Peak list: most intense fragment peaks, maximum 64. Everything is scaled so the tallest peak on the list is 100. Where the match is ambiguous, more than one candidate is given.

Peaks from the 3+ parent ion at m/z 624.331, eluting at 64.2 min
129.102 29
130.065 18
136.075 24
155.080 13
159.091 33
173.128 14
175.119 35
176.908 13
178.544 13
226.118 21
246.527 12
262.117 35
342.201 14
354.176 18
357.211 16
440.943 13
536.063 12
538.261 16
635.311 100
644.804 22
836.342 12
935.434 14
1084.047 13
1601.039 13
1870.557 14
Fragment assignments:
y1 +R 175.119
y3²⁺ +FE 226.118
y4 +S 538.261
y5 +P 635.311
y7 +NW 935.434
y11²⁺ 644.804
b3 +LKD 357.211
internal PG 155.080
internal DLI 342.201
internal PGAQ 354.176
immonium W 159.091
Ranking:
* LKDLIPGAQNWPSFER	high, 90%
Modifications: none
Molecular formula: C86H131N23O24
Bonds covered: 7 of 15
Organism: Aspergillus brasiliensis
Neutral mass: 1869.971 Da

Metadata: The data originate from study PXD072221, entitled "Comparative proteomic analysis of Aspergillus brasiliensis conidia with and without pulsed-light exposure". Organism: Aspergillus brasiliensis CBS 101740. Sample details: strain: CBS 101740; material: conidia; treatment: untreated control; dose: 0 J/cm2. The protein sample was treated with trypsin for digestion. The mass spectrometer was Q Exactive HF.